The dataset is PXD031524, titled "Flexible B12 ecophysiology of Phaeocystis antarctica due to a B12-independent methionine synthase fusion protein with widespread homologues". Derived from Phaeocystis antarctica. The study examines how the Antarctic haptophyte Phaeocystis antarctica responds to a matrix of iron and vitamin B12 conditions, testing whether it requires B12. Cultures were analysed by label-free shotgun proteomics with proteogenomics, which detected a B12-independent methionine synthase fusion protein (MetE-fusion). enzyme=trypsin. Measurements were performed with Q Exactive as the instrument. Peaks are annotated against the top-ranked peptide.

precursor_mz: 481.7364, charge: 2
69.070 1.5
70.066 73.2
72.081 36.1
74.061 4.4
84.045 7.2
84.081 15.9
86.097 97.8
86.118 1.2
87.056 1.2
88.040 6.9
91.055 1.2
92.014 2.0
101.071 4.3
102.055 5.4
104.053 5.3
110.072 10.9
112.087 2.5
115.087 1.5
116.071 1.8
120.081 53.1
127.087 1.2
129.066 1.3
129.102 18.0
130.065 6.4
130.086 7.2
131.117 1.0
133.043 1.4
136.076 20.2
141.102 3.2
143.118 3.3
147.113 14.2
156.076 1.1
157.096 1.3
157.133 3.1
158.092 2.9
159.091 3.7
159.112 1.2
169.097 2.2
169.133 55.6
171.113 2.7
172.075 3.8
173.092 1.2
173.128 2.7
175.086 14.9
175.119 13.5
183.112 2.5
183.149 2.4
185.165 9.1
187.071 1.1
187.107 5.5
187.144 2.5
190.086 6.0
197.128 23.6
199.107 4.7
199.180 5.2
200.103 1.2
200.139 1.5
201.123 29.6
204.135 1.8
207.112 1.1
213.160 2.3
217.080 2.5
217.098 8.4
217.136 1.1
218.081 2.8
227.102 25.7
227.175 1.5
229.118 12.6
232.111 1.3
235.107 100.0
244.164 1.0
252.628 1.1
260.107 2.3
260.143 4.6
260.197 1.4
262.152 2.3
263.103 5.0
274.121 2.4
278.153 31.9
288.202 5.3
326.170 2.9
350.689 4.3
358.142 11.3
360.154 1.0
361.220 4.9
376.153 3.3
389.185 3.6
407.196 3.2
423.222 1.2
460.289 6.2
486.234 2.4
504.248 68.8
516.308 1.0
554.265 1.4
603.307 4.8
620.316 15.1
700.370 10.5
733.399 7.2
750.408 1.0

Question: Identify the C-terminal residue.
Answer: That is lysine (K).

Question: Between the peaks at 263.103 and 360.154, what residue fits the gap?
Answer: It works out to 97.051, which fits proline (P) (residue mass 97.053).

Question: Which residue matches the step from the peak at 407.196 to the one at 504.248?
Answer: Observed 97.052, residue mass 97.053, matched to proline (P).

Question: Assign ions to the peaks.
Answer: y1 +K (147.11), y2 +M (278.15), y3 +E (407.20), y4 +P (504.25), y4^2 (252.63), y6 +PV (700.37), y6^2 (350.69), b2 +DF (263.10), b3 +P (360.15), y1-H2O (129.10), y1-NH3 (130.09), y2-H2O (260.14), y3-H2O (389.19), y4-H2O (486.23), a1 (88.04), a2 (235.11), int. PV-CO (169.13), int. PV (197.13), int. PE-CO (199.11), int. PE (227.10), int. VPE (326.17), int. PEM (358.14), int. PVPE (423.22), int. PVPEM (554.27), immonium P (70.07), immonium V (72.08), immonium E-H2O (84.05), immonium K-NH3 (84.08), immonium E (102.06), immonium M (104.05), immonium F (120.08)

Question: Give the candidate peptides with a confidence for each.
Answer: DFPVPEMK
Probability: 0.99
Other candidates: none in contention
Probably mixed in: DLLC(cam)VVSR, 2+, precursor 481.26. Ions: y1 (175.12), b2 (229.12), y2 (262.15), y3 (361.22), y4 (460.29), y5 (620.32), y6 (733.40)